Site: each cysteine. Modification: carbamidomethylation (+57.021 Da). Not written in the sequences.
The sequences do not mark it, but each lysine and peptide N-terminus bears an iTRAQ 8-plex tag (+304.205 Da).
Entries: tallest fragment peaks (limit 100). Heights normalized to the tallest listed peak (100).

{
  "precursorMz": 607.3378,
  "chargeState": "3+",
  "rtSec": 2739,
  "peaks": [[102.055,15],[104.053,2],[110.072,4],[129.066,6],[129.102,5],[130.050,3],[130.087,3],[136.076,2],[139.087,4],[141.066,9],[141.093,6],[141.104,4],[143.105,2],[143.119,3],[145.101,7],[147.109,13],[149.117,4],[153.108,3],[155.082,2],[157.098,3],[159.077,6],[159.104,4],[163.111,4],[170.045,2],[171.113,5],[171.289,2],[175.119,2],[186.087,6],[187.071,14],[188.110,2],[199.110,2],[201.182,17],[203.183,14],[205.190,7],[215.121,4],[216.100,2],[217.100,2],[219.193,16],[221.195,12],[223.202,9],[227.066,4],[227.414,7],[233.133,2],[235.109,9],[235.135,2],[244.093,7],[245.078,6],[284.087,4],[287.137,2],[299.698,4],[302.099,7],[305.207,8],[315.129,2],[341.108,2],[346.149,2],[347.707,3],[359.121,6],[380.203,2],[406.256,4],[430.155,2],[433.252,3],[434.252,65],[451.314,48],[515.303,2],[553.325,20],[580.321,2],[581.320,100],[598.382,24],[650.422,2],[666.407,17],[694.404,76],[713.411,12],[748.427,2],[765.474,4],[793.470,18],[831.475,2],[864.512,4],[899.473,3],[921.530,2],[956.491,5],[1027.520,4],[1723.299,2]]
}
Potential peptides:
#1 EFLVAGGEDFK [near certain]
Calculated monoisotopic mass: 1818.9977 Da
Intensity explained: 66%
Observed mass: 1818.992 Da
Order not fixed by the main ion series: G7-E8
Peak identities: 102.06 is Imm-E | 129.07 is int. AG | 159.08 is int. GE-CO | 171.11 is int. VA | 186.09 is int. AGG | 187.07 is int. GE | 244.09 is int. GGE | 284.09 is int. GED-H2O | 299.70 is y2(2+) | 302.10 is int. GED | 315.13 is int. AGGE | 406.26 is a1 | 434.25 is b1 | 451.31 is y1 | 553.33 is a2 | 581.32 is b2 | 598.38 is y2 | 666.41 is a3 | 694.40 is b3 | 713.41 is y3 | 765.47 is a4 | 793.47 is b4 | 864.51 is b5 | 899.47 is y5 | 921.53 is b6 | 956.49 is y6 | 1027.52 is y7

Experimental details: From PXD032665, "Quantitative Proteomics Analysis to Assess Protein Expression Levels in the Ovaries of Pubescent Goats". Organism(s): Capra hircus. Recorded for this sample: strain: Anhui white goat; material: ovary; itraq mix: prepubertal and pubertal ovaries. The enzyme used for digestion was trypsin. Acquisition was done on Q Exactive HF.